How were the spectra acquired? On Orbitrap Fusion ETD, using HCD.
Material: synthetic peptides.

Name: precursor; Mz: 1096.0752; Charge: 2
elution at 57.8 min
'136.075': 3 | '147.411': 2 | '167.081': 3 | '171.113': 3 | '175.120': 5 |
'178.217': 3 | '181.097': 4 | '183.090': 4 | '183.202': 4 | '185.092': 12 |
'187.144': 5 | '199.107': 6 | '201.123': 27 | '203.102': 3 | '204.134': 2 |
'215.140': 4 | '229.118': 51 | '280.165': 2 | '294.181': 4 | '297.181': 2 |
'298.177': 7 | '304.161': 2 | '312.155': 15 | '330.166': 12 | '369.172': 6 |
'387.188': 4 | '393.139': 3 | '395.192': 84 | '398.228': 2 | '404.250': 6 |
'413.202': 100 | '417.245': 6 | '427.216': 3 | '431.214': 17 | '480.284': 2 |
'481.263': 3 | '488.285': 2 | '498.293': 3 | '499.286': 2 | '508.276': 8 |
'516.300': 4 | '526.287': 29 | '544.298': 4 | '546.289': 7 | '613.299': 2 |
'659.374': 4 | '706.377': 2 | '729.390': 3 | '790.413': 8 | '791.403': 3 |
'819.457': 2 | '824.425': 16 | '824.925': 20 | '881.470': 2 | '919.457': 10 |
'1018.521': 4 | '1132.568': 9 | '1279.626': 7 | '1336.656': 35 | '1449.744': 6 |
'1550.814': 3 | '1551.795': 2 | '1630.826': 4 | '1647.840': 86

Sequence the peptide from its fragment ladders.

The neutral mass is 2190.136 Da for the 2+ precursor at m/z 1096.0752.

y series, C-terminal end first, starting from the mass of water plus a proton (19.018):
y1 175.120: +156.102 = R
y2 304.161: +129.041 = E
y3 417.245: +113.084 = L/I
y4 546.289: +129.044 = E
y5 659.374: +113.085 = L/I
y6 790.413: +131.039 = M
y7 919.457: +129.044 = E
y8 1018.521: +99.064 = V
y9 1132.568: +114.047 = N
y10 1279.626: +147.058 = F
y11 1336.656: +57.030 = G
y12 1449.744: +113.088 = L/I
y14 1647.840: +198.096 = a gap, perhaps P + T
Delta (MH+ - last y): 543.30 = an unresolved gap

b series, N-terminal residue first, counted from a proton (1.007):
b2 229.118: +228.111 = a gap, perhaps D + L/I, or E + V, or M + P
b3 330.166: +101.048 = T
b4 431.214: +101.048 = T
b5 544.298: +113.084 = L/I

So far the sequence reads [gap 228.111]TTL[gap 198.096]LGFNVEMLELER, with masses in place of the unread parts. Each L may be isoleucine.

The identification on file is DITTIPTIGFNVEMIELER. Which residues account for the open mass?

Gap 228.111 -> DI (228.111)
Gap 198.096 -> PT (198.100)
Peptide mass: 2190.124 Da (calculated).

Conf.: 99%
Peak identities: 171.113 -> int IG, 175.120 -> y1, 181.097 -> int PT-18, 185.092 -> int TT-18, 187.144 -> int IT-28, 199.107 -> int PT, 201.123 -> a2, 203.102 -> int TT, 215.140 -> int IT, 229.118 -> b2, 304.161 -> y2, 312.155 -> b3-18, 330.166 -> b3, 413.202 -> b4-18, 417.245 -> y3, 431.214 -> b4, 516.300 -> a5, 526.287 -> b5-18, 544.298 -> b5, 546.289 -> y4, 659.374 -> y5, 790.413 -> y6, 791.403 -> y6 M+1, 824.425 -> y14^2, 824.925 -> y14^2 M+1, 919.457 -> y7, 1018.521 -> y8, 1132.568 -> y9, 1279.626 -> y10, 1336.656 -> y11, 1449.744 -> y12, 1630.826 -> y14-17, 1647.840 -> y14